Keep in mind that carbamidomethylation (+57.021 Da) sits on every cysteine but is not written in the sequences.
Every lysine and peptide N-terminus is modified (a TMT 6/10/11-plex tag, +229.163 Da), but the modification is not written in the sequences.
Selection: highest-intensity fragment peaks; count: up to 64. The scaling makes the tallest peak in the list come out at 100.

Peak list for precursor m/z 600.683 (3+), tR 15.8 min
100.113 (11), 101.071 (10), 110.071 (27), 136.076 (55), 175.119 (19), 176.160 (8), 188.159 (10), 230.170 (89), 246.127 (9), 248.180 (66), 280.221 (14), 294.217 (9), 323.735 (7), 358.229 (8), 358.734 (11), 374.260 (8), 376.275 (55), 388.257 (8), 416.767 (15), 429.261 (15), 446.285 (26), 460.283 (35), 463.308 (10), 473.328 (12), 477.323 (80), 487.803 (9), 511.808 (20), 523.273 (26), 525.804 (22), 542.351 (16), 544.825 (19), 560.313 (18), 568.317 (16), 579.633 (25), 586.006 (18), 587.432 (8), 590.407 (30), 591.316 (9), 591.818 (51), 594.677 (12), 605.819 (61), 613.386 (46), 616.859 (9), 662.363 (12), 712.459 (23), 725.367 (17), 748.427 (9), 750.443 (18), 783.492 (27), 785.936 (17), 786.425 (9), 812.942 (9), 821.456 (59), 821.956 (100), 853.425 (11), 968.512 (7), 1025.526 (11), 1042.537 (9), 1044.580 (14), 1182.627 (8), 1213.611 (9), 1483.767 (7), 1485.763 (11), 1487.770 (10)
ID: KSTGSMCITK - almost certain
Mods: only the fixed ones; Monoisotopic mass: 1799.0254 Da; Bonds covered: 8 of 9; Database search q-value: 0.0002; Order not shown by the fragments: S2-T3
Interpreted peaks: 376.275: y1, 477.323: y2, 590.407: y3, 750.443: y4, 968.512: y6, 1025.526: y7, 1213.611: y9, 587.432: b1, 294.217: b1 2+, 388.257: b3 2+, 416.767: b4 2+, 460.283: b5 2+, 525.804: b6 2+, 605.819: b7 2+, 662.363: b8 2+, 594.677: precursor-H2O 3+, 230.170: tag ion

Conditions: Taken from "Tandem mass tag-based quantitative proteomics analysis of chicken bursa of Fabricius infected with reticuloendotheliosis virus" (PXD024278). The sample is from Gallus gallus. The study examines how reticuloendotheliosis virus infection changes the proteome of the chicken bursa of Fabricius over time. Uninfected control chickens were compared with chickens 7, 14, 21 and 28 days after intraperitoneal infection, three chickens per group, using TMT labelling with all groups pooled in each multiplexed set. Recorded for this sample: strain: specific-pathogen-free chicken; material: bursa of Fabricius; fraction: 5. The enzyme used for digestion was trypsin. Fragment spectra were generated by HCD and measured on Q Exactive Plus.